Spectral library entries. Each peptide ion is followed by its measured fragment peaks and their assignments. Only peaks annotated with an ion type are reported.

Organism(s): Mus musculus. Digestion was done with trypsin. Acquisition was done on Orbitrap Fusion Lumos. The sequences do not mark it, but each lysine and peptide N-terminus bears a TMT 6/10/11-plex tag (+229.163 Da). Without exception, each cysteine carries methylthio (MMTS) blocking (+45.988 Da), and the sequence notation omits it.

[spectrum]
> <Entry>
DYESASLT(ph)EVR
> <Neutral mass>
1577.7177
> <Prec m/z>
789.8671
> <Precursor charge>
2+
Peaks
136.0755	2 "imm(Y)"
158.0922	1 "y1-NH3+"
175.1187	6 "y1+"
230.1699	5 "cleaved tag"
274.1871	12 "y2+"
345.1968	6 "b1+"
403.2295	2 "y3+"
480.2652	1 "a2+"
508.2597	2 "b2+"
637.3022	4 "b3+"
686.3827	1 "y6-H3PO4+"
724.3344	3 "b4+"
740.8767	100 "precursor-H3PO4++"
757.4211	1 "y7-H3PO4+"
795.3715	5 "b5+"
844.4506	4 "y8-H3PO4+"
864.3918	2 "b6-H2O+"
882.4026	5 "b6+"
973.4934	2 "y9-H3PO4+"
977.4766	1 "b7-H2O+"
995.4865	1 "b7+"
1078.5231	3 "b8-H3PO4+"
1136.5557	6 "y10-H3PO4+"
1207.5653	6 "b9-H3PO4+"
Assignment confidence: 0.98